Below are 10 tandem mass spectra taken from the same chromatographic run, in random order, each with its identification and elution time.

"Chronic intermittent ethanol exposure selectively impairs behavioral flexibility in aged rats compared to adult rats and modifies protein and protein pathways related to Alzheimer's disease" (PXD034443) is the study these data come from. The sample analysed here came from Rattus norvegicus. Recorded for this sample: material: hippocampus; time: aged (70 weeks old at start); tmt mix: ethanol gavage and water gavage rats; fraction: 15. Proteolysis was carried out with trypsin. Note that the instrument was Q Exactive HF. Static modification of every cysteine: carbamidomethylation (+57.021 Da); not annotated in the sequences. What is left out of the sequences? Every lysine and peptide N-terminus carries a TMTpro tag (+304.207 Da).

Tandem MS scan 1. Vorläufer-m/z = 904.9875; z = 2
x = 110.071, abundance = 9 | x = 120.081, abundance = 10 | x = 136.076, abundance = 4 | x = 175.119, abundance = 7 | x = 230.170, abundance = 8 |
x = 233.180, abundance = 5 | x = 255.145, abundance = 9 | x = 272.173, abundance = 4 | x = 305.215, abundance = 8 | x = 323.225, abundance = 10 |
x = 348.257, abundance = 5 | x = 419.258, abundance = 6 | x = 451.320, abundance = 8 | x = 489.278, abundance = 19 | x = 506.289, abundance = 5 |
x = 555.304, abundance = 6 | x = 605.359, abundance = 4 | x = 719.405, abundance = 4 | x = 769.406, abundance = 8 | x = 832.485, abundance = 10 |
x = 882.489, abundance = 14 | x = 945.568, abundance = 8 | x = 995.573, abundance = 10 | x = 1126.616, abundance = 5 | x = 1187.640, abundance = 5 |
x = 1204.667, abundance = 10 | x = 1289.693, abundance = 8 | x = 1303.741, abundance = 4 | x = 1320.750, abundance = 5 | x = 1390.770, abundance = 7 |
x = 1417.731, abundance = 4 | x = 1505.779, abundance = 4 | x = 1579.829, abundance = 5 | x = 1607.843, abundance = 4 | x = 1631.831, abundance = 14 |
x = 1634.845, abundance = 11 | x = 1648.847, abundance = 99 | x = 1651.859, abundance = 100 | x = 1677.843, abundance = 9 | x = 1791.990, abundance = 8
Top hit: SETFLLMQPWPR [99%]
Fragment annotation: imm. F = 120.081 | y(1) = 175.119 | y(2)-NH3 = 255.145 | y(2) = 272.173 | whole tag = 305.215 | y(4) = 555.304 | b(4) = 769.406 | b(5) = 882.489 | b(6) = 995.573 | b(7) = 1126.616 | y(9) = 1187.640 | y(11) = 1417.731 | b(11) = 1634.845
RT: 90.1 min

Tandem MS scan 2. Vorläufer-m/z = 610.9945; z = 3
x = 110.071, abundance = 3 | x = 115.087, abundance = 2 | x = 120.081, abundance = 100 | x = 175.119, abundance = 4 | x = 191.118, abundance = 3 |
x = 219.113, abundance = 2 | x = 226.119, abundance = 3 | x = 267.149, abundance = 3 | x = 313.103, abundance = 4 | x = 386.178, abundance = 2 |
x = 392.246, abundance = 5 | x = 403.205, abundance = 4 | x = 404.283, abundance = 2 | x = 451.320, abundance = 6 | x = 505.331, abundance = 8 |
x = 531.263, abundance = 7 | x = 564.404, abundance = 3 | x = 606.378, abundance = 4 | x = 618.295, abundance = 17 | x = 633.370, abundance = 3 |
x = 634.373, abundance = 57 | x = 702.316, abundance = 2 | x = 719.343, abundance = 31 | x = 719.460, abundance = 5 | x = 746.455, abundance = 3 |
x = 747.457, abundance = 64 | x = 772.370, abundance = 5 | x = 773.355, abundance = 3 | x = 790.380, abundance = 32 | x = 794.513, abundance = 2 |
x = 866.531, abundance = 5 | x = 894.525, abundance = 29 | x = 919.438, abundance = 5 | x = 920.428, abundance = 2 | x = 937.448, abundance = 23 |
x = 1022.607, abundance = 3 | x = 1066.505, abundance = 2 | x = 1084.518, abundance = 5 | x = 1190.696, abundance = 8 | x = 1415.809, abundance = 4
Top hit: SLELFFATSQNNR [99%]
Fragment annotation: imm. F = 120.081 | y(1) = 175.119 | int FA-CO = 191.118 | int FA = 219.113 | y(3)-NH3 = 386.178 | b(1) = 392.246 | y(3) = 403.205 | b(2) = 505.331 | y(4) = 531.263 | a(3) = 606.378 | y(5) = 618.295 | b(3) = 634.373 | y(6)-NH3 = 702.316 | y(6) = 719.343 | a(4) = 719.460 | b(4) = 747.457 | y(7)-H2O = 772.370 | y(7)-NH3 = 773.355 | y(7) = 790.380 | a(5) = 866.531 | b(5) = 894.525 | y(8)-H2O = 919.438 | y(8)-NH3 = 920.428 | y(8) = 937.448 | y(9)-H2O = 1066.505 | y(9) = 1084.518
RT: 83.2 min

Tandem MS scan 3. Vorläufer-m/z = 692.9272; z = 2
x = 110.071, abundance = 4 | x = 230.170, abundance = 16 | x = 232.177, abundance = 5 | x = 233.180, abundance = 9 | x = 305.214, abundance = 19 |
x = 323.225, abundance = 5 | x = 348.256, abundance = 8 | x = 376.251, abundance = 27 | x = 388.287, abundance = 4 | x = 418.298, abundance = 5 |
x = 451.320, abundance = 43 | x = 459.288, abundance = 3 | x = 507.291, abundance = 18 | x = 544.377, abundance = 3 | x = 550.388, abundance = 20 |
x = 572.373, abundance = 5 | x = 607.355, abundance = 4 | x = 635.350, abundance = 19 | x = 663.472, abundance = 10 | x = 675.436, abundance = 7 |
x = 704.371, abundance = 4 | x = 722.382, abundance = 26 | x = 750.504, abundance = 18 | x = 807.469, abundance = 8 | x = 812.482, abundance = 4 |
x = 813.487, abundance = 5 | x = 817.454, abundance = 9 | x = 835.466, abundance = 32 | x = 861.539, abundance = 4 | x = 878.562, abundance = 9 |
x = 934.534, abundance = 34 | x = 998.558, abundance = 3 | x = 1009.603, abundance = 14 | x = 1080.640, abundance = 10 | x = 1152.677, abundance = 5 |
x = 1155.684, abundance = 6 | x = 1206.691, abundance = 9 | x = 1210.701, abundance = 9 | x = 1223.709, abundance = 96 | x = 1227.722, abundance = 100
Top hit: AMQSLVK [99%]
Fragment annotation: whole tag = 305.214 | a(1) = 348.256 | b(1) = 376.251 | y(1) = 451.320 | b(2) = 507.291 | y(2) = 550.388 | a(3) = 607.355 | b(3) = 635.350 | y(3) = 663.472 | b(4)-H2O = 704.371 | b(4) = 722.382 | y(4) = 750.504 | a(5) = 807.469 | b(5)-H2O = 817.454 | b(5) = 835.466 | y(5)-NH3 = 861.539 | y(5) = 878.562 | b(6) = 934.534 | y(6) = 1009.603
RT: 55.1 min

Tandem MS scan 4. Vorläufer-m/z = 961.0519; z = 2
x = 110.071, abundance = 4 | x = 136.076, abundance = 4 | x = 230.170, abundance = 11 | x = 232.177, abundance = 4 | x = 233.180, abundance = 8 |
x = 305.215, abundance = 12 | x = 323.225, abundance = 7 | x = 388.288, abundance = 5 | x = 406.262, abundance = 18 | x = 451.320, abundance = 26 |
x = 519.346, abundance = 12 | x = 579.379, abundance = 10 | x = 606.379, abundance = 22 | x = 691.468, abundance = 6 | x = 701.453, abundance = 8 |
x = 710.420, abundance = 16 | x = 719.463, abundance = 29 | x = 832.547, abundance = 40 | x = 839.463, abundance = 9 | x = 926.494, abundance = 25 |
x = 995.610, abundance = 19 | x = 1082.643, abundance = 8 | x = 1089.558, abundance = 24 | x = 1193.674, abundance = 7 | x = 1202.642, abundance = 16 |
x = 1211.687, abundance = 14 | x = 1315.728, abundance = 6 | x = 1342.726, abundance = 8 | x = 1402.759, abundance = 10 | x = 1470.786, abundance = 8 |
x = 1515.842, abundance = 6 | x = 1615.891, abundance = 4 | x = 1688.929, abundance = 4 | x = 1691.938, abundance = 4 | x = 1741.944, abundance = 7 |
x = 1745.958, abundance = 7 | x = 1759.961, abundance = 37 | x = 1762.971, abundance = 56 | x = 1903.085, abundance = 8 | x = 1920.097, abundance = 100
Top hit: TLSLLYSEMQK [99%]
Fragment annotation: imm. Y = 136.076 | whole tag = 305.215 | b(1) = 406.262 | y(1) = 451.320 | b(2) = 519.346 | y(2) = 579.379 | b(3) = 606.379 | a(4) = 691.468 | b(4)-H2O = 701.453 | y(3) = 710.420 | b(4) = 719.463 | b(5) = 832.547 | y(4) = 839.463 | y(5) = 926.494 | b(6) = 995.610 | b(7) = 1082.643 | y(6) = 1089.558 | b(8)-H2O = 1193.674 | y(7) = 1202.642 | b(8) = 1211.687 | y(8) = 1315.728 | b(9) = 1342.726 | y(9) = 1402.759 | b(10) = 1470.786 | y(10) = 1515.842
RT: 85.5 min

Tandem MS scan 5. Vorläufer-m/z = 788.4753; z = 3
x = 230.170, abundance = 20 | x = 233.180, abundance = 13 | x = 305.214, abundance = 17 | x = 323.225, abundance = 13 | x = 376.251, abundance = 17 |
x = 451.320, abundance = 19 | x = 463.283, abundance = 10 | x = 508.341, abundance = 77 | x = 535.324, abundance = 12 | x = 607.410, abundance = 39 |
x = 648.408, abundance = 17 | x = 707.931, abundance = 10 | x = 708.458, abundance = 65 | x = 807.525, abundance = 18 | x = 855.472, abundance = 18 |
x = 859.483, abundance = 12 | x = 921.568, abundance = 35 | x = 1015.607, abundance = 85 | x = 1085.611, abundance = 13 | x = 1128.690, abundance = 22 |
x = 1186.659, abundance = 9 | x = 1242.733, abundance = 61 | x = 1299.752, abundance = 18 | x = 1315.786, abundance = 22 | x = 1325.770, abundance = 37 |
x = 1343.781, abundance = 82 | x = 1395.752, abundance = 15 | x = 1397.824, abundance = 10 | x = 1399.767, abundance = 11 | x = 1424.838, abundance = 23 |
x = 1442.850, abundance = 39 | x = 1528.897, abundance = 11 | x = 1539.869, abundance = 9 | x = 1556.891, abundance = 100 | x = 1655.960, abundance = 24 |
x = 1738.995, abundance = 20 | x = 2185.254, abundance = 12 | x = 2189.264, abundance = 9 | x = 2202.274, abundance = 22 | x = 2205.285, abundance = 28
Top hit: KYDINTVNVTVGK [99%]
Fragment annotation: whole tag = 305.214 | y(1) = 451.320 | y(2) = 508.341 | y(3) = 607.410 | y(4) = 708.458 | y(5) = 807.525 | y(6) = 921.568 | b(3) = 1015.607 | b(4) = 1128.690 | b(5) = 1242.733 | a(6) = 1315.786 | b(6)-H2O = 1325.770 | b(6) = 1343.781 | b(7)-H2O = 1424.838 | b(7) = 1442.850 | a(8) = 1528.897 | b(8)-NH3 = 1539.869 | b(8) = 1556.891 | b(9) = 1655.960 | b(10)-H2O = 1738.995
RT: 60.8 min

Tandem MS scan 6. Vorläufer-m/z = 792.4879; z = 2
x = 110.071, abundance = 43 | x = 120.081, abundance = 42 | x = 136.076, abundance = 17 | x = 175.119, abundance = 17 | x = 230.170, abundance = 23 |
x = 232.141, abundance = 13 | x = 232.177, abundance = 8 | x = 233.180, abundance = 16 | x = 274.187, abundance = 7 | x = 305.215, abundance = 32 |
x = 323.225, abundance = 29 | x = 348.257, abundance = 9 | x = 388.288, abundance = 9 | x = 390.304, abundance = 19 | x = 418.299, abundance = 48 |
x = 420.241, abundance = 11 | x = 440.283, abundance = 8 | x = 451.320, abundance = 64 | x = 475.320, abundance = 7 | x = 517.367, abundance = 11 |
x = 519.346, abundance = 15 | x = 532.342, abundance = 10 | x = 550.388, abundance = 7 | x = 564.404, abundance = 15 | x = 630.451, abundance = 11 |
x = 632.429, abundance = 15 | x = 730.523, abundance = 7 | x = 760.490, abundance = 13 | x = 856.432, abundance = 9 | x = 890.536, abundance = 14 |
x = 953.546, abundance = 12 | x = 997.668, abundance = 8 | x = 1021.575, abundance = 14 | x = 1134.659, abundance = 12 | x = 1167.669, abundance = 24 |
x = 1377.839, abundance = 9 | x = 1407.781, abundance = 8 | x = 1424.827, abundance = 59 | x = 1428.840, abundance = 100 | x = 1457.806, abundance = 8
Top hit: ITLQEMLK [99%]
Fragment annotation: whole tag = 305.215 | a(1) = 390.304 | b(1) = 418.299 | y(1) = 451.320 | b(2) = 519.346 | y(2) = 564.404 | b(3) = 632.429 | b(4) = 760.490
RT: 81.8 min

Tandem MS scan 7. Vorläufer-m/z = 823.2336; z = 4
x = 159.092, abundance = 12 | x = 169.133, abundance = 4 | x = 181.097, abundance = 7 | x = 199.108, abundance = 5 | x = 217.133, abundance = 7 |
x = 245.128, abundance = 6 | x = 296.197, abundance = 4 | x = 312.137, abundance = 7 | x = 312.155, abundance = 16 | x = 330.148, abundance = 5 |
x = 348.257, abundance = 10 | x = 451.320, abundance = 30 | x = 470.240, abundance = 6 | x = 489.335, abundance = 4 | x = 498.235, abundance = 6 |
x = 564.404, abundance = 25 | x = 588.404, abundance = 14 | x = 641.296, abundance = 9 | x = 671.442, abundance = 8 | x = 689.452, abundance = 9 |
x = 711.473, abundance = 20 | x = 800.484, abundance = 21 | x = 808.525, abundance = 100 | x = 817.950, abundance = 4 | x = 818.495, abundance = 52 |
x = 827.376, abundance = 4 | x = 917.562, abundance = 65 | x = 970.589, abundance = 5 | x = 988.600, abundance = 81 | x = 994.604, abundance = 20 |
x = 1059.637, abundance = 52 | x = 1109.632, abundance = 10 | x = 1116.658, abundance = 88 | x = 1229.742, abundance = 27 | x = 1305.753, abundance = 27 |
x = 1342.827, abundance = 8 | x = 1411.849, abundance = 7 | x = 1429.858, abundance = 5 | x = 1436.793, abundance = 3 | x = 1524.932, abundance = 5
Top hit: ALVTEVAAGLLSLLPTMPVDWPFLK [99%]
Fragment annotation: imm. W = 159.092 | int PT-H2O = 181.097 | int PT = 199.108 | int PF-CO = 217.133 | int PF = 245.128 | int PTM-H2O = 312.137 | int PVD = 312.155 | int PTM = 330.148 | a(1) = 348.257 | y(1) = 451.320 | b(2) = 489.335 | int PVDW = 498.235 | y(2) = 564.404 | b(3) = 588.404 | int PTMPVD = 641.296 | b(4)-H2O = 671.442 | b(4) = 689.452 | y(3) = 711.473 | b(5)-H2O = 800.484 | y(4) = 808.525 | y(11)^2+ = 817.950 | b(5) = 818.495 | b(6) = 917.562 | b(7)-H2O = 970.589 | b(7) = 988.600 | y(5) = 994.604 | b(8) = 1059.637 | y(6) = 1109.632 | b(9) = 1116.658 | b(10) = 1229.742 | y(8) = 1305.753 | b(11) = 1342.827 | b(12)-H2O = 1411.849 | b(12) = 1429.858 | y(9) = 1436.793 | b(13)-H2O = 1524.932
RT: 109.0 min

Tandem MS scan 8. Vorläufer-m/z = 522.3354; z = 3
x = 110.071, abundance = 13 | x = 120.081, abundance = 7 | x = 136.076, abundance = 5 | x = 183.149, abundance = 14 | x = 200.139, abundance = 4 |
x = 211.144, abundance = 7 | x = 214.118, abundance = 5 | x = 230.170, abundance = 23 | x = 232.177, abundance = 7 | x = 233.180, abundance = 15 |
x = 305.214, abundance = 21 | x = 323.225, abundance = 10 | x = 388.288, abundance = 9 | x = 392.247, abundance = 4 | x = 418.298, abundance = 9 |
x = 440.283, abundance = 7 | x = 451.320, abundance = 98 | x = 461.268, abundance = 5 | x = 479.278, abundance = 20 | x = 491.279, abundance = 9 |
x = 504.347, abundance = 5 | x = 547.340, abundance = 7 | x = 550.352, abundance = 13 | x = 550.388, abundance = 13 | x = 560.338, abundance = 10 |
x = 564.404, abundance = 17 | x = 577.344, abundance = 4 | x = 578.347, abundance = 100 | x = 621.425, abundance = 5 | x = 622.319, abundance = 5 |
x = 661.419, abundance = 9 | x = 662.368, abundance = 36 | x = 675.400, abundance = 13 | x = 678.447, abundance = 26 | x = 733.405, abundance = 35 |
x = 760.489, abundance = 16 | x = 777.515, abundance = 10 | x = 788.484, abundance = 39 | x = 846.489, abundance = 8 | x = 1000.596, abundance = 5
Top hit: SSVPIVNLK [99%]
Fragment annotation: int PI-CO = 183.149 | int PI = 211.144 | int VN = 214.118 | whole tag = 305.214 | b(1) = 392.247 | y(1) = 451.320 | b(2)-H2O = 461.268 | b(2) = 479.278 | a(3) = 550.352 | b(3)-H2O = 560.338 | y(2) = 564.404 | b(3) = 578.347 | y(3)-NH3 = 661.419 | b(4) = 675.400 | y(3) = 678.447 | y(4)-NH3 = 760.489 | y(4) = 777.515 | b(5) = 788.484
RT: 69.2 min

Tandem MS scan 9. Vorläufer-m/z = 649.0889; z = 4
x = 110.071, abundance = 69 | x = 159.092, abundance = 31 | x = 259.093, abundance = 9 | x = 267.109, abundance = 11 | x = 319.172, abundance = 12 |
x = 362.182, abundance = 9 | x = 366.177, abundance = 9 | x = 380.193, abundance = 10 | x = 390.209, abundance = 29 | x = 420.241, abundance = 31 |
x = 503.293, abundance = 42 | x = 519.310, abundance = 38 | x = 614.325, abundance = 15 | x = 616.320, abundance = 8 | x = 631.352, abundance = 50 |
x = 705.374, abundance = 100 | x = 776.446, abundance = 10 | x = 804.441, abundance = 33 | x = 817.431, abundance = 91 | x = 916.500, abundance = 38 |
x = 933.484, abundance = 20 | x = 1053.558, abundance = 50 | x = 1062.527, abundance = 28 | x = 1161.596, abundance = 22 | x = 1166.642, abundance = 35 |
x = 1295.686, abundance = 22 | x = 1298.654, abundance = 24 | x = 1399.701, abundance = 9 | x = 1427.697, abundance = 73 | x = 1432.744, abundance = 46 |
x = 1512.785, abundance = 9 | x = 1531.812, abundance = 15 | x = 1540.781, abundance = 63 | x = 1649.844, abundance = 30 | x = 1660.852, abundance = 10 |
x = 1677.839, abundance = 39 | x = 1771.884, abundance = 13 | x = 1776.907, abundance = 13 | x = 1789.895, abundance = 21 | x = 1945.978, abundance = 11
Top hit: DVEGVEEVHELHVWQLAGSR [99%]
Fragment annotation: imm. H = 110.071 | imm. W = 159.092 | int EE = 259.093 | int HE = 267.109 | y(3) = 319.172 | int HEL-H2O = 362.182 | int EVH = 366.177 | int HEL = 380.193 | y(4) = 390.209 | b(1) = 420.241 | y(5) = 503.293 | b(2) = 519.310 | y(6)-NH3 = 614.325 | y(6) = 631.352 | b(4) = 705.374 | a(5) = 776.446 | b(5) = 804.441 | y(7) = 817.431 | y(8) = 916.500 | b(6) = 933.484 | y(9) = 1053.558 | b(7) = 1062.527 | b(8) = 1161.596 | y(10) = 1166.642 | y(11) = 1295.686 | b(9) = 1298.654 | a(10) = 1399.701 | b(10) = 1427.697 | y(12) = 1432.744 | a(11) = 1512.785 | y(13) = 1531.812 | b(11) = 1540.781 | a(12) = 1649.844 | y(14) = 1660.852 | b(12) = 1677.839 | y(15)-H2O = 1771.884 | b(13) = 1776.907 | y(15) = 1789.895 | y(17) = 1945.978
RT: 66.6 min

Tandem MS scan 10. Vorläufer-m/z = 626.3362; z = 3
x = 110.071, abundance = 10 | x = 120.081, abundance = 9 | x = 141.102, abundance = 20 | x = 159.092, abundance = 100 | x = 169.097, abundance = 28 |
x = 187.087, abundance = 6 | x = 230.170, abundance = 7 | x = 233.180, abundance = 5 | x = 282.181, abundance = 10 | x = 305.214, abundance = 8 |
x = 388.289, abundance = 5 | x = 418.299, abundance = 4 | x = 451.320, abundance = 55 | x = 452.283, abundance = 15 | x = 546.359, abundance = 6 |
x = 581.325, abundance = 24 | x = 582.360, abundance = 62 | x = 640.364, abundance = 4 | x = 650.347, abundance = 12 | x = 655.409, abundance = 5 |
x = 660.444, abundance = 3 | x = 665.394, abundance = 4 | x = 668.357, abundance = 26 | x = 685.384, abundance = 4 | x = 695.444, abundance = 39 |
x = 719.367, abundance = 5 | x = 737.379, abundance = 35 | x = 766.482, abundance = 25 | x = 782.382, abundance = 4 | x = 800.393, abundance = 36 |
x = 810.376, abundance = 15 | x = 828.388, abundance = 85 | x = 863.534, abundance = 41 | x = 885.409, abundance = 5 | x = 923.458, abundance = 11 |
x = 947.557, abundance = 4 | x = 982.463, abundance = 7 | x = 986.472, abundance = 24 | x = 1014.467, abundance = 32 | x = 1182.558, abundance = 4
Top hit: FESCWPALMK [99%]
Fragment annotation: imm. F = 120.081 | int PA-CO = 141.102 | imm. W = 159.092 | int PA = 169.097 | int PAL = 282.181 | whole tag = 305.214 | y(1) = 451.320 | b(1) = 452.283 | b(2) = 581.325 | y(2) = 582.360 | a(3) = 640.364 | b(3)-H2O = 650.347 | b(3) = 668.357 | y(3) = 695.444 | y(4) = 766.482 | a(4) = 800.393 | b(4)-H2O = 810.376 | b(4) = 828.388 | y(5) = 863.534 | a(5) = 986.472 | b(5) = 1014.467 | b(7) = 1182.558
RT: 85.8 min